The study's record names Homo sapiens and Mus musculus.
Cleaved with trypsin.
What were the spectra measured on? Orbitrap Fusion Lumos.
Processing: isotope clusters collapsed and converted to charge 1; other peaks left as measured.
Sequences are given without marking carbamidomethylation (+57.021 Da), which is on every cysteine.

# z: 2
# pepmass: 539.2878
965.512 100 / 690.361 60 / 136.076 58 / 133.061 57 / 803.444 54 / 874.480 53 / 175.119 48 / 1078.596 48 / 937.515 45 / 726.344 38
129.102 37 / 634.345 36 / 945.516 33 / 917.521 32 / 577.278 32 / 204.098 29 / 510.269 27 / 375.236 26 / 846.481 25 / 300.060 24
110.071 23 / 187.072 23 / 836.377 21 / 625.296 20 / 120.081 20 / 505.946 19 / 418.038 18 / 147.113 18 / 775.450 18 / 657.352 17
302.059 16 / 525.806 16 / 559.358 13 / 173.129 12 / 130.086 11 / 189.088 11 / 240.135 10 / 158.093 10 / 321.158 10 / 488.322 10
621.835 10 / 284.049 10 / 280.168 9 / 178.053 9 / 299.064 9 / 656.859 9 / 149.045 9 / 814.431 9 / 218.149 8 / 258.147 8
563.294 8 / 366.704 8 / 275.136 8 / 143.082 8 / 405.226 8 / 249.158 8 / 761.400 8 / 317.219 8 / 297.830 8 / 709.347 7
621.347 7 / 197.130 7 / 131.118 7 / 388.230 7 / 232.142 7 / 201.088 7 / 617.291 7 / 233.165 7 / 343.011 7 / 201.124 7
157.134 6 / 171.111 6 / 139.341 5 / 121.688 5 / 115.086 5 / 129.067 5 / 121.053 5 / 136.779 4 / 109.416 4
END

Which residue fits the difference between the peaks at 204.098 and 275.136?
The peaks are 71.038 apart, matching alanine (A) with residue mass 71.037.

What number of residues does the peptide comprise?
Peptide length = 9 residues.

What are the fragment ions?
- 133.061: y1 +N
- 204.098: y2 +A
- 275.136: y3 +A
- 577.278: b4
- 690.361: b5 +I
- 803.444: b6 +L
- 874.480: b7 +A
- 945.516: b8 +A
- 187.072: y2-NH3
- 775.450: a6
- 846.481: a7
- 917.521: a8
- 136.076: immonium Y

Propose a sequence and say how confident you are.
#1 QRYEILAAN 95%

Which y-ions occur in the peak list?
y1, y2 and y3.

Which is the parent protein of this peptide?
Myosin-11 (MYH11, P35749, Homo sapiens), residues 726 to 734; it is shared, with other genes numbering 1.